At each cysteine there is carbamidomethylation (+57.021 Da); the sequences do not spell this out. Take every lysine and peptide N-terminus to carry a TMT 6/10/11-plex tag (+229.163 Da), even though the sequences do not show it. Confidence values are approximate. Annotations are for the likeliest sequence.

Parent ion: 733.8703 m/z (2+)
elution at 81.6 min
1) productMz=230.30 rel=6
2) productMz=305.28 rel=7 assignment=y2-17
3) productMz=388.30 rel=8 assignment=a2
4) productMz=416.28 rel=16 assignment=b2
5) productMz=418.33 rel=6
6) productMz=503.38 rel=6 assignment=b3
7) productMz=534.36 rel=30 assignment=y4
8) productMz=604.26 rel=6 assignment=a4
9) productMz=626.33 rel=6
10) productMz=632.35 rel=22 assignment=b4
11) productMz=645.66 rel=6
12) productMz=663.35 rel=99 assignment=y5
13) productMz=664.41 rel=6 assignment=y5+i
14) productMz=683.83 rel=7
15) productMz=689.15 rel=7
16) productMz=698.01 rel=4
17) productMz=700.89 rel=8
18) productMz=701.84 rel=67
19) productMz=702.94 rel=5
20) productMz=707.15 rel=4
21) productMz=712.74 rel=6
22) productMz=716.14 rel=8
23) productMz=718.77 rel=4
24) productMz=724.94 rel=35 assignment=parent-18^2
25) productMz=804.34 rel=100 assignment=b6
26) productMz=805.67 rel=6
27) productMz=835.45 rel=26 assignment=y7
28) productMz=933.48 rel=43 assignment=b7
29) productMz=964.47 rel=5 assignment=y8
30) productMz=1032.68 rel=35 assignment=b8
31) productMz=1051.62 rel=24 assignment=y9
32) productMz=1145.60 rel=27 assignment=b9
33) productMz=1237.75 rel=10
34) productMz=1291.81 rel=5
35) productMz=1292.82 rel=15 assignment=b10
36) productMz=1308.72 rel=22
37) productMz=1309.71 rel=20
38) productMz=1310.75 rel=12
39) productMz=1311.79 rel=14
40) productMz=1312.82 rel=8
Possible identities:
- GESEGDEVLFR (prob. 99%)
Modifications: only the fixed ones; Calculated monoisotopic mass: 1465.7252 Da; Error: +0.6 ppm; Explained intensity: 68%; From protein: Nuclear pore complex protein (PAPYR_5333, A0ABQ8UJ38); Protein positions: 203-213

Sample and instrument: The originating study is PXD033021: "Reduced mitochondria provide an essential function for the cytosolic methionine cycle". Taxon: Paratrimastix pyriformis. Sample details: material: cells; tmt channels: differential centrifugation subcellular fractions (LOPIT). The peptides come from proteins digested with trypsin. Which instrument and fragmentation? Orbitrap Fusion and CID. MS2 resolution: low (0.5 m/z tolerance).